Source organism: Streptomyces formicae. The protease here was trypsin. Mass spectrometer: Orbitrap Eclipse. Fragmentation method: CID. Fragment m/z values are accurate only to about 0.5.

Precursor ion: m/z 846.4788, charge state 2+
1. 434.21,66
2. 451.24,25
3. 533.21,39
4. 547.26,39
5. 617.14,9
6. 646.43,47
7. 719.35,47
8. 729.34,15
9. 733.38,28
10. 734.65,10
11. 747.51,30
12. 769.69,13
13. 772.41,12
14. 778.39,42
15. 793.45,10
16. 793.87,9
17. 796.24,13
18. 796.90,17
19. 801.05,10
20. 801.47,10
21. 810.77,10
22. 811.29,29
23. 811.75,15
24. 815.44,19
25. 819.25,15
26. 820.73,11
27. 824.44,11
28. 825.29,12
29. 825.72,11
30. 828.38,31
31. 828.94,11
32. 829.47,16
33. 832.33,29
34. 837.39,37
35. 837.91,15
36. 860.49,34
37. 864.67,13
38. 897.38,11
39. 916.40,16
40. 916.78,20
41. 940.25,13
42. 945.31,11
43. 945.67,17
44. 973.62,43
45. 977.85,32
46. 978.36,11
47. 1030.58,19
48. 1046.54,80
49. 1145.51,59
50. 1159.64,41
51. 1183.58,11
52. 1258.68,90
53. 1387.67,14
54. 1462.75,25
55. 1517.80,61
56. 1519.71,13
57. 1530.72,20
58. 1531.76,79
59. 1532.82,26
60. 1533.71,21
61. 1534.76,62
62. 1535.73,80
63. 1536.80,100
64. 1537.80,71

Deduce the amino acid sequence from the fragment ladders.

With a charge of 2+, the precursor at m/z 846.4788 amounts to 1690.943 Da as a neutral molecule.

Starting from water plus a proton (19.018), the y series reads from the C-terminus:
y 533.21: +514.19 = a gap that this step does not resolve
y 719.35: +186.14 = possibly W, or A + D, or E + G, or S + V (order not shown)
y 832.33: +112.98 = L/I
y 1046.54: +214.21 = possibly D + V, or L/I + T (order not shown)
y 1145.51: +98.97 = V
y 1258.68: +113.17 = L/I
The whole peptide (MH+) lies 433.27 above the last y ion, matching E with the terminal +304.21

b series, reading in from the N-terminus, initial value a proton (1.007):
b2 547.26: +546.25 = possibly E + L/I, or N + Q, after taking off the terminal +304.21 (order not shown)
b3 646.43: +99.17 = V
b4 747.51: +101.08 = T
b5 860.49: +112.98 = L/I
b6 973.62: +113.13 = L/I
b7 1030.58: +56.96 = G
b8 1159.64: +129.06 = E
b 1517.80: +358.16 = a gap that this step does not resolve
From the last b ion to the whole peptide (MH+ - H2O): 156.14 = R

What the steps support is [+304.2071]-ELVTLLGE<358.16>R; they leave the rest open. I and L are not distinguished.

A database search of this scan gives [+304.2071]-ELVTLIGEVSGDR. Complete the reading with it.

358.16: VSGD, 358.149 by calculation
Its calculated mass is 1690.943 Da, and the precursor gives 1690.943.

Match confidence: high
Fragment annotation:
1258.68: y12
1046.54: y10
434.21: b1 or y4
1517.80: b12
1145.51: y11
719.35: y7
646.43: b3
973.62: b6
1159.64: b8
533.21: y5
547.26: b2
837.39: parent-H2O++
860.49: b5
747.51: b4
832.33: y8
1030.58: b7
729.34: b4-H2O